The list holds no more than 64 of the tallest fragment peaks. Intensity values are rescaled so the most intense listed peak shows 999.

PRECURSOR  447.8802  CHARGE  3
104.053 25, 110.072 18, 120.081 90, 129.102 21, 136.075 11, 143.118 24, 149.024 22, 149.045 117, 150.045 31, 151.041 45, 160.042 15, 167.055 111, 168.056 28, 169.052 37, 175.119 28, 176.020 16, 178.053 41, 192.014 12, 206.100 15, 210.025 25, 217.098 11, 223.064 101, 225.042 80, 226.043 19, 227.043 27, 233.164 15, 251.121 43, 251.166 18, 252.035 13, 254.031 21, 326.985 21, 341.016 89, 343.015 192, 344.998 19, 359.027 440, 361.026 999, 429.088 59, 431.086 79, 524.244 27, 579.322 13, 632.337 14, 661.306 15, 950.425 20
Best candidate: MFLSTTHGYER
Confidence: probable
Formula: C59H88N16O18S; Mass error: +0.3 ppm; Cleavages seen: 4 of 10
Fragment ions: 104.053 -> Imm-M, 110.072 -> Imm-H, 120.081 -> Imm-F, 136.075 -> Imm-Y, 175.119 -> y1, 251.121 -> a2, 524.244 -> y4, 661.306 -> y5, 950.425 -> y8

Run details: Digestion protease: trypsin. Analysis was carried out on Orbitrap Fusion. Peaks come from MaxQuant's processed lists, in which most multiply charged fragments are given as 1+.